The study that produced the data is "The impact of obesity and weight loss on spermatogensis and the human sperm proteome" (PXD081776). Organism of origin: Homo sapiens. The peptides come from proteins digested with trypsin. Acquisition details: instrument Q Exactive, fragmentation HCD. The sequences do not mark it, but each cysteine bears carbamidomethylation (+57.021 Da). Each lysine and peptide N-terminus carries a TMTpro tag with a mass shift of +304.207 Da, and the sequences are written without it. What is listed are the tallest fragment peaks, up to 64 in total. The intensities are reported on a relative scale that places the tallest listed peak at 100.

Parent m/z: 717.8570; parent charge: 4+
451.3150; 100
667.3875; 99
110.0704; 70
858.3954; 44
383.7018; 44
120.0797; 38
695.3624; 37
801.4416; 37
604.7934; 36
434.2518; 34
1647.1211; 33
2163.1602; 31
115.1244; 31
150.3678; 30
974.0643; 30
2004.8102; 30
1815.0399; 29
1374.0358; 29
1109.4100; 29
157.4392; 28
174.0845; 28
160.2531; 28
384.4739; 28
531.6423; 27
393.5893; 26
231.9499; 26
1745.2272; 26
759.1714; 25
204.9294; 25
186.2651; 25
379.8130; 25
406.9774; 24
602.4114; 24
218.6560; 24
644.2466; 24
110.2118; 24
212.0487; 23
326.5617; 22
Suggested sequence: EFNAETFTFHADICTLSEK [uncertain, 60%]
Assignments:
- y1, 451.3150
- y3, 667.3875
- imm H, 110.0704
- imm F, 120.0797
- b3, 695.3624
- b1, 434.2518